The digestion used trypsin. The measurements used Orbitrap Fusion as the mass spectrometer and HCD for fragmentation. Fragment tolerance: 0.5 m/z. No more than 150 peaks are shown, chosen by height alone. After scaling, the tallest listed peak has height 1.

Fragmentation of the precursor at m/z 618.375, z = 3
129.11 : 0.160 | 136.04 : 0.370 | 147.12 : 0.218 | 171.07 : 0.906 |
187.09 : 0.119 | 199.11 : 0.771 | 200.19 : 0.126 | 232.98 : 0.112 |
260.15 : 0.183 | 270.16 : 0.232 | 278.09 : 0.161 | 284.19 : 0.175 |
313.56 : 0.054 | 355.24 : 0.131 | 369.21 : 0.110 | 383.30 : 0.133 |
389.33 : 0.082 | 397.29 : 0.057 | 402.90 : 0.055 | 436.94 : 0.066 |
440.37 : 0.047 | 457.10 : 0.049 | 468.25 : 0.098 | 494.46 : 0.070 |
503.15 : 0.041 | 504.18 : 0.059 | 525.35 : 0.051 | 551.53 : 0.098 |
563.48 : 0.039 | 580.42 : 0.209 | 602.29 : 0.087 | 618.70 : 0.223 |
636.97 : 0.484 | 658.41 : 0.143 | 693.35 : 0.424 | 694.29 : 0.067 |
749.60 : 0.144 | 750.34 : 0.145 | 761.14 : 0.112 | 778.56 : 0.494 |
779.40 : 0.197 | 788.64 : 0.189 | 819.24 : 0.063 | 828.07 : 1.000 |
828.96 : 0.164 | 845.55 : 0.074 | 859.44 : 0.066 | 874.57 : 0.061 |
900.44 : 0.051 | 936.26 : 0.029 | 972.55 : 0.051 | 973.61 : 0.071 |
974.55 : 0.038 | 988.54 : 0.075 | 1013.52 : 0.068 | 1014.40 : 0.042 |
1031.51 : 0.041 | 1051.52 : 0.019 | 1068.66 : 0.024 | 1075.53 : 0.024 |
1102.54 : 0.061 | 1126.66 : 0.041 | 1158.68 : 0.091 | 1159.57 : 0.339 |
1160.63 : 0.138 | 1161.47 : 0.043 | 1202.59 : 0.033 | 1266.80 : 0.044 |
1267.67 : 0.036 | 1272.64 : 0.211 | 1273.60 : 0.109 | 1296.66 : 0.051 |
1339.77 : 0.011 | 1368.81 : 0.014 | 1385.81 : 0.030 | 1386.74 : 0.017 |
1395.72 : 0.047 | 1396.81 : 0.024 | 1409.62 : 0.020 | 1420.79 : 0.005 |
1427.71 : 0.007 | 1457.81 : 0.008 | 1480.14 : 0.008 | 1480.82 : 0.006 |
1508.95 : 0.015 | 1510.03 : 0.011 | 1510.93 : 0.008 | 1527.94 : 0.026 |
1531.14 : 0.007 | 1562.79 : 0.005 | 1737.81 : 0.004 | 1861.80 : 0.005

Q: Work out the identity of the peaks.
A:
  147.12 y1 +K
  270.16 y5++
  383.30 y7++ +LL
  1075.53 y10 +GPR
  1385.81 y14
  693.35 y14++
  750.34 y15++ +L
  171.07 b2 +GL
  284.19 b3 +L
  355.24 b4 +A
  468.25 b5 +L
  525.35 b6 +G
  778.56 b9 +VPG
  658.41 b14++
  129.11 y1-H2O
  440.37 a5
  779.40 b9 13C
  1386.74 y14 13C

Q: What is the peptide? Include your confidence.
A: GLLALGVPGGPRLLGTHPK
ID confidence: almost certain